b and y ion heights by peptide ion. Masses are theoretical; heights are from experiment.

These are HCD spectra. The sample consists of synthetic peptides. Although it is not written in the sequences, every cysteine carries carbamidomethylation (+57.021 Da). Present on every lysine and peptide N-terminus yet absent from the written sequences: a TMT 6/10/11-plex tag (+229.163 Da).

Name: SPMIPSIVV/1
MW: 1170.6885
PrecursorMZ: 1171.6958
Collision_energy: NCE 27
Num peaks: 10
317.202 8 b1
514.324 10 y5
545.295 15 b3
627.408 2 y6
658.380 100 b4
755.432 2 b5
842.464 6 b6
855.501 10 y8
955.548 18 b7
1054.617 16 b8

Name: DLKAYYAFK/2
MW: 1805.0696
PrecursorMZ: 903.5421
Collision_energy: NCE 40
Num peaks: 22
345.197 96 b1
376.276 81 y1
443.792 6 b4^2
458.281 36 b2
523.344 54 y2
525.323 15 b5^2
594.381 50 y3
606.855 13 b6^2
642.374 8 b7^2
674.905 7 y7^2
731.447 45 y8^2
757.445 42 y4
815.539 100 b3
886.576 71 b4
920.508 32 y5
991.545 30 y6
1049.640 56 b5
1212.703 39 b6
1283.740 26 b7
1348.803 5 y7
1430.808 8 b8
1461.887 5 y8

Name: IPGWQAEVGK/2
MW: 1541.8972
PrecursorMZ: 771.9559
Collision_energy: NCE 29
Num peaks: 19
343.254 81 b1
376.276 4 y1
433.297 17 y2
440.307 1 b2
497.328 2 b3
532.366 13 y3
600.832 34 y9^2
661.408 10 y4
683.408 4 b4
732.445 16 y5
811.466 4 b5
860.504 9 y6
882.503 2 b6
1011.546 5 b7
1046.583 4 y7
1103.605 5 y8
1110.615 3 b8
1167.636 1 b9
1200.657 100 y9

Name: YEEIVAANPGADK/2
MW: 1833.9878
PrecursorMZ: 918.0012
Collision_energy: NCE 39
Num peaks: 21
376.276 86 y1
393.234 24 b1
491.303 17 y2
522.276 37 b2
562.340 8 y3
619.361 10 y4
651.319 100 b3
716.414 89 y5
764.403 68 b4
830.457 19 y6
863.471 51 b5
901.494 13 y7
934.508 39 b6
972.531 18 y8
1005.545 22 b7
1071.600 11 y9
1119.588 17 b8
1184.684 4 y10
1313.726 2 y11
1442.769 1 y12
1459.727 1 b12

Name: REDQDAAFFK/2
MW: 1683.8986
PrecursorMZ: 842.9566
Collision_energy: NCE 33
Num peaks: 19
376.276 44 y1
386.271 16 b1
515.314 8 b2
523.344 23 y2
581.788 4 b8^2
630.341 90 b3
670.413 14 y3
741.450 7 y4
758.399 6 b4
812.487 92 y5
873.426 100 b5
927.514 8 y6
944.464 7 b6
1015.501 9 b7
1055.572 39 y7
1162.569 8 b8
1170.599 6 y8
1299.642 8 y9
1309.637 6 b9

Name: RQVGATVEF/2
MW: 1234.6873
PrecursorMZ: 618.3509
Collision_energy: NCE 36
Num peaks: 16
166.086 31 y1
295.129 4 y2
335.714 7 b4^2
371.232 18 b5^2
386.271 8 b1
394.197 1 y3
421.756 100 b6^2
471.290 46 b7^2
514.330 5 b2
535.811 86 b8^2
613.398 3 b3
670.420 7 b4
741.457 17 b5
842.505 47 b6
941.573 16 b7
1070.616 10 b8

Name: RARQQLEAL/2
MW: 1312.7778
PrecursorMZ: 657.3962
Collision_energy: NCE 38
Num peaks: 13
132.102 15 y1
203.139 17 y2
332.182 4 y3
371.238 10 b4^2
386.271 20 b1
435.267 19 b5^2
457.308 7 b2
491.809 12 b6^2
556.330 100 b7^2
591.849 25 b8^2
613.410 10 b3
857.484 5 y7
928.521 17 y8

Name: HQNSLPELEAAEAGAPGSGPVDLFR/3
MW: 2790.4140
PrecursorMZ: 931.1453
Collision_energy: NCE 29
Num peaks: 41
175.119 6 y1
322.187 3 y2
348.685 3 b4^2
367.229 4 b1
405.227 5 b5^2
435.271 16 y3
453.753 2 b6^2
495.288 2 b2
518.275 25 b7^2
522.777 15 y10^2
550.298 3 y4
558.296 2 y11^2
574.817 15 b8^2
609.331 3 b3
639.338 41 b9^2
674.857 43 b10^2
696.363 10 b4
710.375 16 b11^2
746.420 5 y6
774.896 16 b12^2
803.441 7 y7
809.447 69 b5
838.926 3 b14^2
890.473 6 y8
947.495 8 y9
1035.542 12 b7
1044.547 100 y10
1115.584 10 y11
1148.626 9 b8
1172.606 31 y12
1243.643 12 y13
1277.669 8 b9
1348.706 5 b10
1372.686 7 y14
1419.743 4 b11
1443.723 4 y15
1514.760 2 y16
1548.786 2 b12
1619.823 1 b13
1676.844 2 b14
1747.881 3 b15